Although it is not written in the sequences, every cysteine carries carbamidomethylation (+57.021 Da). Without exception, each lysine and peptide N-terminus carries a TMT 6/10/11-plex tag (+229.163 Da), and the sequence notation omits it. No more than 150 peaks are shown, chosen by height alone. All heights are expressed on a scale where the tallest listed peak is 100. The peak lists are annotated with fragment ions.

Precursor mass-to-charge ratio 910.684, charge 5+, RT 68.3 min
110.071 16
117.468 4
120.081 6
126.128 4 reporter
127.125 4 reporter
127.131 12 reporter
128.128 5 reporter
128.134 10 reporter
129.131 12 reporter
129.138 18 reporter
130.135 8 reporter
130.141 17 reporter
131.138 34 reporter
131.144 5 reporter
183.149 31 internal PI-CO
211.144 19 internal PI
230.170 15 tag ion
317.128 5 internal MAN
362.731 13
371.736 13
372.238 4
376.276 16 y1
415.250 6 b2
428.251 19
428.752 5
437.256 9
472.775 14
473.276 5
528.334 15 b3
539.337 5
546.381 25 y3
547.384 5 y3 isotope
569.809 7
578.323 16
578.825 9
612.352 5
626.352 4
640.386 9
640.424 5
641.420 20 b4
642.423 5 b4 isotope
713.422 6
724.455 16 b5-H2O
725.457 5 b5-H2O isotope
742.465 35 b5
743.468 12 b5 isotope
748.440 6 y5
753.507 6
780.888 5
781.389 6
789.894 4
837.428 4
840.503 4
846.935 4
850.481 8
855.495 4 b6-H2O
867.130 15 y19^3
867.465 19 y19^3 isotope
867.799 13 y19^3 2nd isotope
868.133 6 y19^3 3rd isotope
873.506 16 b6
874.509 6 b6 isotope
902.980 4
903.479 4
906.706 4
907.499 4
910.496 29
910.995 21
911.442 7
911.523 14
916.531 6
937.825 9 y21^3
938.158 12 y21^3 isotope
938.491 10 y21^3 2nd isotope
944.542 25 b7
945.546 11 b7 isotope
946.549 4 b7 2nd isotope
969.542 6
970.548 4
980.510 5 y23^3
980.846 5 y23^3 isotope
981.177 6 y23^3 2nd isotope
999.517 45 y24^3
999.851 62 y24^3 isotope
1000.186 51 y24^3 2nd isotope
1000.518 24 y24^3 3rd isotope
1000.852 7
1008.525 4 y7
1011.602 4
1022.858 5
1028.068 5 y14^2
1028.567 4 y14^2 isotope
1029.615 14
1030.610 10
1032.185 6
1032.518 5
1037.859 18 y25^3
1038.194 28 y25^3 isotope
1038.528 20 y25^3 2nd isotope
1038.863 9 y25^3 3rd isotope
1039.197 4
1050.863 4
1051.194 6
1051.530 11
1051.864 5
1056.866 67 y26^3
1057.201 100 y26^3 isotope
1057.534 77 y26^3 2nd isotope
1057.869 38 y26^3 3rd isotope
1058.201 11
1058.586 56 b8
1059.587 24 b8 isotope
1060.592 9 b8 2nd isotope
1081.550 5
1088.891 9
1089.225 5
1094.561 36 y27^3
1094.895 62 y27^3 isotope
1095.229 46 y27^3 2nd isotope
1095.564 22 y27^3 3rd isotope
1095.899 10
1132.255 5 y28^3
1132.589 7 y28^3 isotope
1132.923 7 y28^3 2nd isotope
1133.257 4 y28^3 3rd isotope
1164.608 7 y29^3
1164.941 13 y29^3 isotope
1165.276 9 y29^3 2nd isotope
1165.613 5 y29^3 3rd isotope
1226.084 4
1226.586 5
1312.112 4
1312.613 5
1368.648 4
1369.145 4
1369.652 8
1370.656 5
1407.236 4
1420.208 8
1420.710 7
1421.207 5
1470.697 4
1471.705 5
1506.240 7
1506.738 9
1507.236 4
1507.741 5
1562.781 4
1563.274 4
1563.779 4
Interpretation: GQILTMANPIIGN[Deamidated]GGAPDTTARDELGLNKYMESDGIK, 80%
Measured neutral mass: 4548.384 Da

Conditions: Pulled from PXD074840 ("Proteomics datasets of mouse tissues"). Material from Mus musculus was analysed. Protease for the digest: trypsin. The mass spectrometer used was Orbitrap Exploris 240, with HCD as the fragmentation method.